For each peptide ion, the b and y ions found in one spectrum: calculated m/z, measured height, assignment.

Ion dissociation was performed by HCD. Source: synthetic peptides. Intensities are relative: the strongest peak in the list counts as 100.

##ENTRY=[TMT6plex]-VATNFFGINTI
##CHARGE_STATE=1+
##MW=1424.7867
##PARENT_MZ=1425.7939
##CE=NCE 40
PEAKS
{329.239, 100%} [b1]
{400.276, 79%} [b2]
{501.323, 52%} [b3]
{615.366, 79%} [b4]
{762.435, 33%} [b5]
{909.503, 8%} [b6]
{966.525, 11%} [b7]

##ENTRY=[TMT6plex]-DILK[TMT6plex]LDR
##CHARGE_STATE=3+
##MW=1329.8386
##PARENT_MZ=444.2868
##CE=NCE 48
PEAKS
{175.119, 100%} [y1]
{290.146, 7%} [y2]
{345.197, 63%} [b1]
{380.748, 1%} [y4(2+)]
{403.230, 7%} [y3]
{437.290, 3%} [y5(2+)]
{458.281, 38%} [b2]
{464.815, 12%} [b4(2+)]
{493.832, 5%} [y6(2+)]
{571.365, 17%} [b3]
{578.871, 2%} [b6(2+)]

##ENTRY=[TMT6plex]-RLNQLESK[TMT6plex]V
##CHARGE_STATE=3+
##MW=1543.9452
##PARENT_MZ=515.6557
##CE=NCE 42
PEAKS
{118.086, 9%} [y1]
{193.639, 24%} [b1(2+)]
{307.203, 26%} [b3(2+)]
{371.232, 55%} [b4(2+)]
{386.271, 17%} [b1]
{427.774, 23%} [b5(2+)]
{475.344, 37%} [y2]
{492.295, 45%} [b6(2+)]
{535.811, 8%} [b7(2+)]
{562.376, 100%} [y3]
{613.398, 36%} [b3]
{691.419, 99%} [y4]
{741.457, 19%} [b4]
{804.503, 22%} [y5]
{854.541, 8%} [b5]
{983.584, 18%} [b6]
{1070.616, 15%} [b7]

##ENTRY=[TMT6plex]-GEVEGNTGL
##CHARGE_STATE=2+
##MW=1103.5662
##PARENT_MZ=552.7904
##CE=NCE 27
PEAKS
{132.102, 20%} [y1]
{189.123, 55%} [y2]
{290.171, 36%} [y3]
{416.234, 11%} [b2]
{515.303, 57%} [b3]
{644.345, 81%} [b4]
{701.367, 52%} [b5]
{815.410, 100%} [b6]
{916.457, 50%} [b7]
{973.479, 24%} [b8]

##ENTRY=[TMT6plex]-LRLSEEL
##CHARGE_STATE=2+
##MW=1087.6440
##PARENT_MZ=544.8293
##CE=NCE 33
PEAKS
{132.102, 26%} [y1]
{261.145, 6%} [y2]
{343.254, 4%} [b1]
{350.239, 9%} [b4(2+)]
{414.761, 47%} [b5(2+)]
{479.282, 100%} [b6(2+)]
{499.355, 4%} [b2]
{699.471, 1%} [b4]
{746.404, 5%} [y6]
{828.514, 8%} [b5]
{957.557, 5%} [b6]

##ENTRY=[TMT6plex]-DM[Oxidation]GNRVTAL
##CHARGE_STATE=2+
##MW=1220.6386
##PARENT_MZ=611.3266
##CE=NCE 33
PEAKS
{132.102, 11%} [y1]
{203.139, 29%} [y2]
{304.187, 13%} [y3]
{345.197, 100%} [b1]
{403.255, 5%} [y4]
{410.203, 37%} [b5(2+)]
{459.737, 11%} [b6(2+)]
{492.233, 7%} [b2]
{510.261, 23%} [b7(2+)]
{545.779, 26%} [b8(2+)]
{559.356, 7%} [y5]
{663.297, 5%} [b4]
{673.399, 5%} [y6]
{730.421, 35%} [y7]
{877.456, 27%} [y8]

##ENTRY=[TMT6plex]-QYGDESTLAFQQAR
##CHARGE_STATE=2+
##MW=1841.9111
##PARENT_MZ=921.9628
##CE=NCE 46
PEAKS
{175.119, 94%} [y1]
{246.156, 18%} [y2]
{358.229, 100%} [b1]
{374.215, 9%} [y3]
{502.273, 11%} [y4]
{521.292, 23%} [b2]
{578.314, 16%} [b3]
{649.342, 8%} [y5]
{693.341, 71%} [b4]
{720.379, 7%} [y6]
{822.383, 34%} [b5]
{833.463, 7%} [y7]
{909.415, 27%} [b6]
{934.510, 5%} [y8]
{1010.463, 21%} [b7]
{1021.543, 7%} [y9]
{1123.547, 7%} [b8]
{1150.585, 8%} [y10]
{1194.584, 3%} [b9]
{1265.612, 2%} [y11]
{1322.634, 3%} [y12]

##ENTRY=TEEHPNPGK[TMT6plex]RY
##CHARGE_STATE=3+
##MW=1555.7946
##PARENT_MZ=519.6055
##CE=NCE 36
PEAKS
{231.098, 9%} [b2]
{249.103, 8%} [b4(2+)]
{425.261, 11%} [y5(2+)]
{482.282, 5%} [y6(2+)]
{497.199, 5%} [b4]
{530.809, 100%} [y7(2+)]
{599.338, 16%} [y8(2+)]
{663.859, 14%} [y9(2+)]
{728.381, 3%} [y10(2+)]
{849.514, 6%} [y5]
{963.557, 2%} [y6]
{1060.610, 10%} [y7]

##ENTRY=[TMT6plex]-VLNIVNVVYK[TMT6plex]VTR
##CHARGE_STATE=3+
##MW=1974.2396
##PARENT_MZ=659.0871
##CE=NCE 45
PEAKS
{175.119, 26%} [y1]
{276.167, 5%} [y2]
{329.239, 39%} [b1]
{366.750, 2%} [y4(2+)]
{375.235, 5%} [y3]
{442.323, 31%} [b2]
{448.282, 2%} [y5(2+)]
{497.816, 2%} [y6(2+)]
{547.350, 2%} [y7(2+)]
{556.366, 100%} [b3]
{604.372, 3%} [y8(2+)]
{653.906, 3%} [y9(2+)]
{669.450, 48%} [b4]
{732.493, 5%} [y4]
{768.518, 15%} [b5]
{824.011, 2%} [y12(2+)]
{882.561, 22%} [b6]
{895.556, 15%} [y5]
{981.629, 6%} [b7]
{994.625, 16%} [y6]
{1080.698, 3%} [b8]
{1093.693, 8%} [y7]
{1207.736, 20%} [y8]
{1306.804, 14%} [y9]
{1419.889, 3%} [y10]
{1533.931, 3%} [y11]
{1647.016, 2%} [y12]